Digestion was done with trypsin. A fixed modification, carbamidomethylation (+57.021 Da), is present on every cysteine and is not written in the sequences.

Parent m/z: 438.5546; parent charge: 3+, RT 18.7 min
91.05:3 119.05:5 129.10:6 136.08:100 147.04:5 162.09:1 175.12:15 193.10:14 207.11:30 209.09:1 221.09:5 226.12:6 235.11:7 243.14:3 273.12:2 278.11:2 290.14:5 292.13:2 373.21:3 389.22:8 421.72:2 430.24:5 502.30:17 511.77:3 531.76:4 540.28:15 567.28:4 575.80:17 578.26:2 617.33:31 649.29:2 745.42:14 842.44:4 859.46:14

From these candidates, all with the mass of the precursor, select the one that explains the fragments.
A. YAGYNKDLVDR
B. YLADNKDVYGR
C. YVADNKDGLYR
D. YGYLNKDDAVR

The answer is YAGYNKDLVDR, option A. Looking at matched b and y ions, we get 14 for A, 2 for B, 2 for C and 3 for D.

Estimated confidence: confident, 99%
Peak labels:
136.08  imm(Y)
175.12  y1
193.10  int. GY-28
207.11  a2
221.09  int. GY
235.11  b2
243.14  int. NK
273.12  y2-17
278.11  int. YN
290.14  y2
292.13  b3
373.21  y6^2
389.22  y3
421.72  y7-17^2
430.24  y7^2
502.30  y4
511.77  y8^2
531.76  y9-17^2
540.28  y9^2
567.28  y10-17^2
575.80  y10^2
617.33  y5
745.42  y6
842.44  y7-17
859.46  y7